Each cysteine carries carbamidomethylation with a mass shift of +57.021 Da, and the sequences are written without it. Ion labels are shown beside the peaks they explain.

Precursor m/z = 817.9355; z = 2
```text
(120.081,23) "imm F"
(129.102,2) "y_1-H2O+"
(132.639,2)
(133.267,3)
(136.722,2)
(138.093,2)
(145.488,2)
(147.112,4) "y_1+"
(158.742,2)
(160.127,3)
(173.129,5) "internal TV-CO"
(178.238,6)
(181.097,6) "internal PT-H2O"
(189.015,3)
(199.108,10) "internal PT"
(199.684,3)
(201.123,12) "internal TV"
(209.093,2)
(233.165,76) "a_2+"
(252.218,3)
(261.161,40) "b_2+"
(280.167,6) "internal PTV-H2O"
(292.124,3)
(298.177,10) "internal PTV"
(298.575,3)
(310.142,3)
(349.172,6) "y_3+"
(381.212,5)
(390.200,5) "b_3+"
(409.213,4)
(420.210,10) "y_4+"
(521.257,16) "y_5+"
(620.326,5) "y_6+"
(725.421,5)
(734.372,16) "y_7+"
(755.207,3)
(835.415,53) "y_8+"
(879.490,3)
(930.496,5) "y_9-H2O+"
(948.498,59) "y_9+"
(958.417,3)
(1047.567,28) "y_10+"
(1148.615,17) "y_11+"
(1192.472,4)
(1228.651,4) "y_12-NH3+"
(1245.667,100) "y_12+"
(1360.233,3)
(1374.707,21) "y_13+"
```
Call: FIEPTVLTNVTASDK
Confidence: secure
Theoretical neutral mass: 1633.8563 Da; Precursor error: +0.1 ppm; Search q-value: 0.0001; Protein's organism: Trichoplusia ni; Order not shown by the fragments: F1-I2, S13-D14

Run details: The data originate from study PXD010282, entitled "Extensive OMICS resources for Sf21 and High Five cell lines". Species listed for the study: Spodoptera frugiperda and Trichoplusia ni. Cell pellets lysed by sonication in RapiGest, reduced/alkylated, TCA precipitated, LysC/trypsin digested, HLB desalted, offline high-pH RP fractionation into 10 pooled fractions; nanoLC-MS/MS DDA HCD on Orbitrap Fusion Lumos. Sample details: strain: High Five; material: cells; extract: tryptic peptides, high pH reversed-phase prefractionated; method: MaxQuant Andromeda peak list, HCD FTMS. Digestion was done with trypsin. The peak lists were processed by MaxQuant, which moves fragments of known charge to their 1+ m/z.